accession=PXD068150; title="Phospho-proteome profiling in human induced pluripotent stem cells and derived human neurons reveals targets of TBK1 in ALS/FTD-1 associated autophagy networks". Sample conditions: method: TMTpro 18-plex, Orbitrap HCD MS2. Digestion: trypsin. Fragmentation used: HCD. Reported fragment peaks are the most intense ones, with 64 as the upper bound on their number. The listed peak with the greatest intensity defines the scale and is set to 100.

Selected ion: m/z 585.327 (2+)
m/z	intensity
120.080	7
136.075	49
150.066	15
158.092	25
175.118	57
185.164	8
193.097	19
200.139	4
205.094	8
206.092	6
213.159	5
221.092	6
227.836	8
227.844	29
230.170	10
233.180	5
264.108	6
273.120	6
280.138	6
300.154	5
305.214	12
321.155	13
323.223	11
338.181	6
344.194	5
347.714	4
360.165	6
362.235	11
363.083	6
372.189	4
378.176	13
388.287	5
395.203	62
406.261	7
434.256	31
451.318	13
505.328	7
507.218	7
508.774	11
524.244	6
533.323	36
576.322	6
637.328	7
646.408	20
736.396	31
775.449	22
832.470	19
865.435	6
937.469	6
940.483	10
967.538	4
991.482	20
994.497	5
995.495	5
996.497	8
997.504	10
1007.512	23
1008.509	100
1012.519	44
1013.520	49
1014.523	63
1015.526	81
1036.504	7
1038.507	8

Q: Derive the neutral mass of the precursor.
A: Take the m/z, subtract 1.00728, multiply what remains by 2, and you get 1168.639 Da.

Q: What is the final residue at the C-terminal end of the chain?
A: R (arginine).

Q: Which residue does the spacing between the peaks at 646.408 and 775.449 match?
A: Gap of 129.041 observed, consistent with residue mass 129.043 for glutamate (E).

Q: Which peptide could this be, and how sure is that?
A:
* (+304.21)-EVIEGYR, high

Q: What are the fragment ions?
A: 136.075 Y immonium | 158.092 y1-NH3+ | 175.118 y1+ | 300.154 IEG internal | 305.214 intact tag | 321.155 y2-NH3+ | 338.181 y2+ | 378.176 y3-NH3+ | 395.203 y3+ | 406.261 a1+ | 434.256 b1+ | 505.328 a2+ | 507.218 y4-NH3+ | 524.244 y4+ | 533.323 b2+ | 576.322 precursor-H2O++ | 637.328 y5+ | 646.408 b3+ | 736.396 y6+ | 775.449 b4+ | 832.470 b5+

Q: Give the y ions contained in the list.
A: y1, y2, y3, y4, y5 and y6.

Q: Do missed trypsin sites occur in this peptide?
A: None were missed.